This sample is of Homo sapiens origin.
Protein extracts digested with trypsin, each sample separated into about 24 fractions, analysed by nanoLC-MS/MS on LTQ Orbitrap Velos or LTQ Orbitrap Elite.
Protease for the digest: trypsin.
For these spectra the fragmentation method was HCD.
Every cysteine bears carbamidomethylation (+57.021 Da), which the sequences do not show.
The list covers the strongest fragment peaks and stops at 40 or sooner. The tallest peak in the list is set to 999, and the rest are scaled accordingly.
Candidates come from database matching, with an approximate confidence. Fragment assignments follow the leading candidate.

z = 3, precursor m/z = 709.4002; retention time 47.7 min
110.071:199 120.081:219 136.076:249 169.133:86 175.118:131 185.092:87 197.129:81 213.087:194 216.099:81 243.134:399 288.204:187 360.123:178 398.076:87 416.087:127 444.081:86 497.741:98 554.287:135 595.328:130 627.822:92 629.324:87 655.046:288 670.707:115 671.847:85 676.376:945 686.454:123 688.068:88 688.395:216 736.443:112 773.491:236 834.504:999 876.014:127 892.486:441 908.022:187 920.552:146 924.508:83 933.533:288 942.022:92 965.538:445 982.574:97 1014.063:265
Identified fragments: 175.12 y1; 288.20 y2; 686.45 y6; 773.49 y7; 920.55 y8; 736.44 y13^2+; 834.50 y15^2+; 908.02 y16^2+; 965.54 y17^2+; 1014.06 y18^2+; 676.38 y18^3+; 197.13 b2; 933.53 y17-64^2+; 169.13 a2; 688.07 p-64^3+; 360.12 internal-PDM(+15.99); 120.08 imm. F
Best hit: VPDM(+15.99)PVRPGQLFSATLLLR (confident)
Mods: oxidation on M4
Chemical formula: C96H160N26O26S
Theoretical neutral mass: 2125.1718 Da
Precursor error: +3.3 ppm
Bond coverage: 10 of 18
Protein match: Transmembrane protein 132A (TMEM132A, Q24JP5)
Protein positions: 260-278
Taxon: Homo sapiens